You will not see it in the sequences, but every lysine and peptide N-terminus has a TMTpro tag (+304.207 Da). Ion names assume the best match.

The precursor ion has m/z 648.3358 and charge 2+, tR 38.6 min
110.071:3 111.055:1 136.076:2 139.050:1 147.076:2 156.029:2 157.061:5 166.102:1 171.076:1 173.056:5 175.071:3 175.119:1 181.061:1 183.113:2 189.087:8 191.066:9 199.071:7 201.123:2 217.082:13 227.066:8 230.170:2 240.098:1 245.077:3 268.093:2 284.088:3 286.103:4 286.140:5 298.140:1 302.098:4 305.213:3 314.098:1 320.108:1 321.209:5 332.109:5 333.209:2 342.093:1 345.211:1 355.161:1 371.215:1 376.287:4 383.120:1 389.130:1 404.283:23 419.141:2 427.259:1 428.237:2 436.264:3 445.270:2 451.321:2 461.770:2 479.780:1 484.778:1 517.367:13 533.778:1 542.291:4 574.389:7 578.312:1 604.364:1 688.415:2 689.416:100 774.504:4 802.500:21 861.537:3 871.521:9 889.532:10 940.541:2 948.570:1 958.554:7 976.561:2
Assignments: 147.076 is internal-SS-CO; 157.061 is internal-SS-H2O; 173.056 is y(2)-H2O; 175.071 is internal-SS; 183.113 is internal-LS-H2O; 189.087 is internal-SE-CO; 191.066 is y(2); 199.071 is internal-SE-H2O; 201.123 is internal-LS; 217.082 is internal-SE; 227.066 is internal-ED-H2O; 245.077 is internal-ED; 286.140 is internal-LGD; 302.098 is y(3)-H2O; 305.213 is tag ion; 314.098 is internal-SED-H2O; 320.108 is y(3); 332.109 is internal-SED; 376.287 is a(1); 389.130 is y(4)-H2O; 404.283 is b(1); 419.141 is internal-SSED; 517.367 is b(2); 574.389 is b(3); 689.416 is b(4); 774.504 is a(5); 802.500 is b(5); 861.537 is a(6); 871.521 is b(6)-H2O; 889.532 is b(6); 948.570 is a(7); 958.554 is b(7)-H2O; 976.561 is b(7)
Leading candidate: VLGDLSSEDG (99%)
Molecular formula: C48[13C]7H91N11[15N]2O22
Theoretical neutral mass: 1294.6577 Da
Precursor neutral mass: 1294.657 Da
Specificity: one end was not made by the enzyme
Residues the ladder does not order: D9-G10

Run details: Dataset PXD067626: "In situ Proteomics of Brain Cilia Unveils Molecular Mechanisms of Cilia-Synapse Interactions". organism=Mus musculus. Conditions of this sample: extract: streptavidin-enriched biotinylated proteins; fraction: fraction 2. The digestion used trypsin. The spectra were recorded with HCD fragmentation.